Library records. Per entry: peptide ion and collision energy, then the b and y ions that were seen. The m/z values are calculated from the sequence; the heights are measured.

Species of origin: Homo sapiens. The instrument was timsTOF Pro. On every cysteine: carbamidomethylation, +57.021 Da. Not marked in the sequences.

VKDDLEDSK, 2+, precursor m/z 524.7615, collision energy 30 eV
234.14: 100 = y2; 478.21: 80 = y4; 571.31: 98 = b5; 591.30: 51 = y5; 700.35: 60 = b6
706.33: 62 = y6; 815.38: 80 = b7; 821.35: 83 = y7; 949.45: 34 = y8

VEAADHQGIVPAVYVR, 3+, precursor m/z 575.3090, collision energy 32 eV
371.19: 100 = b4; 607.36: 70 = y5; 619.85: 8 = y11^2; 623.28: 77 = b6; 677.37: 92 = y12^2
704.41: 52 = y6; 748.40: 46 = y14^2; 751.34: 49 = b7; 803.48: 92 = y7; 808.36: 65 = b8
921.44: 46 = b9; 973.58: 81 = y9; 1101.64: 73 = y10

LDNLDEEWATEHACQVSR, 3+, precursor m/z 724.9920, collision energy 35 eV
229.12: 71 = b2; 343.16: 56 = b3; 544.25: 93 = y9^2; 571.27: 64 = b5; 649.31: 33 = y5
720.35: 81 = y6; 801.85: 73 = y13^2; 857.40: 30 = y7; 859.37: 87 = y14^2; 986.45: 29 = y8
1030.44: 100 = y17^2; 1087.49: 14 = y9; 1158.53: 21 = y10